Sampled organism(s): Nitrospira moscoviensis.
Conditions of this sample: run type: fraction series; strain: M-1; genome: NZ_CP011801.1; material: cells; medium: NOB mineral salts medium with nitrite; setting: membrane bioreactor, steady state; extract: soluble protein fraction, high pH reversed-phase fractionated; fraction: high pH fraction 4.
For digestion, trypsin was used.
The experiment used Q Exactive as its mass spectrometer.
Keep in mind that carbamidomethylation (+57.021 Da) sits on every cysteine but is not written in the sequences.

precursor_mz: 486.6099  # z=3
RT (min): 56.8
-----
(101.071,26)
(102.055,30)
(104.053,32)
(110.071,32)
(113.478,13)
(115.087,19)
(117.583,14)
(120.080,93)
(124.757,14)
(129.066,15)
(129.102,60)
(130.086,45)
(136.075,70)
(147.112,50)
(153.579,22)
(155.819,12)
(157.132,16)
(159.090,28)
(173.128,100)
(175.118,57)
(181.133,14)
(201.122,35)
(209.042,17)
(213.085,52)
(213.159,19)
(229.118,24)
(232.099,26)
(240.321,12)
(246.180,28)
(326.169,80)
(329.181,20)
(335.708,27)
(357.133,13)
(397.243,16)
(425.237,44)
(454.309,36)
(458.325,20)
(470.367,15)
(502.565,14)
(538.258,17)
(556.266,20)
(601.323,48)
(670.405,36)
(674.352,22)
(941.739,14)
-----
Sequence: SIQSTGITPDIVVK
Reliability: 0.99
Mods: none | Molecular formula: C64H112N16O22 | Cleavages seen: 6 of 13 | Order taken from the database: S1-I2, S4-T8, P9-I11
Fragment annotation:
- 101.071: immonium Q
- 129.102: y1-H2O
- 130.086: y1-NH3
- 147.112: y1
- 173.128: y3++
- 201.122: b2
- 246.180: y2
- 326.169: internal PDI
- 329.181: b3
- 335.708: y6++
- 425.237: internal PDIV
- 556.266: b6-H2O
- 670.405: y6